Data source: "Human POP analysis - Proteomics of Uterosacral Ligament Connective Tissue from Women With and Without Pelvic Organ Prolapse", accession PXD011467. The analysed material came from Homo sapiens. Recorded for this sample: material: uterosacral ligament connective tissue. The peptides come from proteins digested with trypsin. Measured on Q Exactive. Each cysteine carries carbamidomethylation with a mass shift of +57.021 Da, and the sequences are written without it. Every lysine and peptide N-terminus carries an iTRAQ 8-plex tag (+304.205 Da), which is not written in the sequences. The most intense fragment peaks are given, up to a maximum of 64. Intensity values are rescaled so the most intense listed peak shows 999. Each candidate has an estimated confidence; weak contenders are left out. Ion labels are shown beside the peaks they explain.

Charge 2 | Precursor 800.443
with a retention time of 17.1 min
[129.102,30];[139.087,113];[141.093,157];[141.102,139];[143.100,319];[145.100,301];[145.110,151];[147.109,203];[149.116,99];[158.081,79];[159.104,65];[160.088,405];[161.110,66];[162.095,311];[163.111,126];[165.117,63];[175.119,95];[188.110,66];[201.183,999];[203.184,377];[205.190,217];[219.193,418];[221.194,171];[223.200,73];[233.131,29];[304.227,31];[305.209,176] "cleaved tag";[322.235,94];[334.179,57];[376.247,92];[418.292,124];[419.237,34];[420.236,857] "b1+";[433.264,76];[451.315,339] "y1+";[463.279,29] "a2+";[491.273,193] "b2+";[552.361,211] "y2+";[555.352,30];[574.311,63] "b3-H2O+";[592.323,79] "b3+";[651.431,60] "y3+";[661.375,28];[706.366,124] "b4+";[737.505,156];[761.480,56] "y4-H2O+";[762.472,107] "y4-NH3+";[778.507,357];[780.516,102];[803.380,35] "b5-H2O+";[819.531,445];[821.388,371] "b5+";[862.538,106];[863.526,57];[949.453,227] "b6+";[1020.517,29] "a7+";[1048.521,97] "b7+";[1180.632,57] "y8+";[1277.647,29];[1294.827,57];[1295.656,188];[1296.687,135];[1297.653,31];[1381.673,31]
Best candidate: DATNDQVTK
ID confidence: 0.99
Formula: C53[13C]14H114N18[15N]2O24
Cleavages seen: 8 of 8
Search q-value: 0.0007
Protein match: Isocitrate dehydrogenase [NADP] cytoplasmic (IDH1, O75874)
Residues: 50-58
Precursor neutral mass: 1598.871 Da